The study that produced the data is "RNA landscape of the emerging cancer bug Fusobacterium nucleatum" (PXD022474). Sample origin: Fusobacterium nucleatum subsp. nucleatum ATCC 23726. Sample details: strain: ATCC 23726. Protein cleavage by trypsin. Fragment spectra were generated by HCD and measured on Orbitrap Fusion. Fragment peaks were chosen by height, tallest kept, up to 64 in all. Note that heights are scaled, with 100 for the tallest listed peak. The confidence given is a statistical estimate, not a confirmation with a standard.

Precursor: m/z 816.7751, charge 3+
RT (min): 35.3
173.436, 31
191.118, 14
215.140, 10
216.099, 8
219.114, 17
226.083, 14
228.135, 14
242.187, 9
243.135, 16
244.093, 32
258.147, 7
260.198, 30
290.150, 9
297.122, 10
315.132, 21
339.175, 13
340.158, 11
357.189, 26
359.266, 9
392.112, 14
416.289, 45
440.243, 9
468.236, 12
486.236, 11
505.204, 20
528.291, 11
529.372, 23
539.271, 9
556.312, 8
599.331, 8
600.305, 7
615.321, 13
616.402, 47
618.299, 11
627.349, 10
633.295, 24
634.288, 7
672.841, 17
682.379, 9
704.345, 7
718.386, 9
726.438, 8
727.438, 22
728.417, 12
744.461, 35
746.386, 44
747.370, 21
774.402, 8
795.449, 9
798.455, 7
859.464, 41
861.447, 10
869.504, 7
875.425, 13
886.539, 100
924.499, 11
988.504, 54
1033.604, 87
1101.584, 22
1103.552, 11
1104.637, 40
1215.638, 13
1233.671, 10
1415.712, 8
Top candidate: LKDM(ox)ELIELNEAFAAQSLGVIK - firm, 99%
Calculated mass: 2447.2982 Da; Precursor mass error: +2.2 ppm; Intensity explained: 74%; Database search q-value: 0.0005; Protein: Acetyl-CoA C-acetyltransferase (atoB, D5RE94); Residues: 308-329; Organism: Fusobacterium nucleatum; Precursor neutral mass: 2447.303 Da
Identified fragments: 191.12 (internal AF-CO), 215.14 (internal EL-CO), 216.10 (internal QS), 219.11 (internal AF), 226.08 (internal NE-H2O), 228.14 (internal LN), 242.19 (b2), 243.14 (internal EL), 244.09 (internal NE), 258.15 (internal SLG), 260.20 (y2), 290.15 (internal AFA), 297.12 (internal NEA-H2O), 315.13 (internal NEA), 359.27 (y3), 392.11 (internal DM(ox)E), 416.29 (y4), 486.24 (b4-H2O), 529.37 (y5), 616.40 (y6), 633.30 (b5), 672.84 (b11^2), 682.38 (b6-CH4SO), 718.39 (a6), 727.44 (y7-NH3), 744.46 (y7), 746.39 (b6), 859.46 (b7), 869.50 (y9-NH3), 886.54 (y9), 988.50 (b8), 1033.60 (y10), 1101.58 (b9), 1104.64 (y11), 1215.64 (b10), 1233.67 (y12), 1415.71 (b12)